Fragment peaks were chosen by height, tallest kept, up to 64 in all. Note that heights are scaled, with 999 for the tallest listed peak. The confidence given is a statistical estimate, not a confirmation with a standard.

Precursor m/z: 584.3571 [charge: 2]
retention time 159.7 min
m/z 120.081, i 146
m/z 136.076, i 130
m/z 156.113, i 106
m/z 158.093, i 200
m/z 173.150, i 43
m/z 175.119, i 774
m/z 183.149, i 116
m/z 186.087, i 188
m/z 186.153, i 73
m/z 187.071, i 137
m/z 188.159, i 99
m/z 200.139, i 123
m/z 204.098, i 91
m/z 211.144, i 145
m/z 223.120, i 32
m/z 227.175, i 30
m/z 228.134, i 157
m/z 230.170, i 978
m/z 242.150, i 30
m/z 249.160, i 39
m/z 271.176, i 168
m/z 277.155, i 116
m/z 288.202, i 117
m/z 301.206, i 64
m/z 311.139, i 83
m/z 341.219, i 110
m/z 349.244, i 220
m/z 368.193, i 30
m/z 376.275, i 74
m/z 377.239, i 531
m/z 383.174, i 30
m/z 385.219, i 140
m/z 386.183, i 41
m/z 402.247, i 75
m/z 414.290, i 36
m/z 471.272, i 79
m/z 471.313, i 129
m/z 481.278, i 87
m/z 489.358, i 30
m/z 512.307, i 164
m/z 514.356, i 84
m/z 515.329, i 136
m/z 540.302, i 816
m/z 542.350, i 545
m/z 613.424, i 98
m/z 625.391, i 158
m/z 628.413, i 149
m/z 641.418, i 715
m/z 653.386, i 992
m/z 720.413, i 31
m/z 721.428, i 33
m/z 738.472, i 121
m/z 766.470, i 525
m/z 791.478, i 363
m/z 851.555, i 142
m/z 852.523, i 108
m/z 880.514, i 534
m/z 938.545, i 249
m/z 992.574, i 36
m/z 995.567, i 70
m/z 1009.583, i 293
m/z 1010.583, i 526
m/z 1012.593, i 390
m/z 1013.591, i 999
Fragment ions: y1 (175.12), y2 (288.20), y3 (402.25), y4 (515.33), y5 (628.41), y6 (791.48), b1 (377.24), b2 (540.30), b3 (653.39), b4 (766.47), b5 (880.51), y1-NH3 (158.09), y2-NH3 (271.18), y3-NH3 (385.22), a1 (349.24), a2 (512.31), a3 (625.39), a4 (738.47), a5 (852.52), int. LN-CO (200.14), int. LL (227.18), int. LN (228.13), int. YL-CO (249.16), int. YL (277.16), int. LLN (341.22), immonium F (120.08), immonium Y (136.08), intact tag (230.17)
Likeliest peptide: (tmt)-FYLLNIR [near certain, 99%]
Mods: a TMT 6/10/11-plex tag on the N-terminus
Formula: C54[13C]4H91N12[15N]O12
Precursor error: -1.6 ppm
Backbone bonds with an ion: 6 of 6
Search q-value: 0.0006
Protein: Protein wntless homolog (WLS, Q5T9L3)
Taxon: Homo sapiens
Neutral mass: 1166.700 Da
Order taken from the database: none

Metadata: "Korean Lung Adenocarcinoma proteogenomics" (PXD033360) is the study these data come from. The sample was obtained from Homo sapiens. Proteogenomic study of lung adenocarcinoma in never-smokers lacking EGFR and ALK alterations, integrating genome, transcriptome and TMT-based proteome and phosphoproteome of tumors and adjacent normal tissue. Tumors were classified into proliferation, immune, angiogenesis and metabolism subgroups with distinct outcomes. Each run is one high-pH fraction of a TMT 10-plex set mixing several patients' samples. The digestion used trypsin. Setup: Q Exactive, HCD.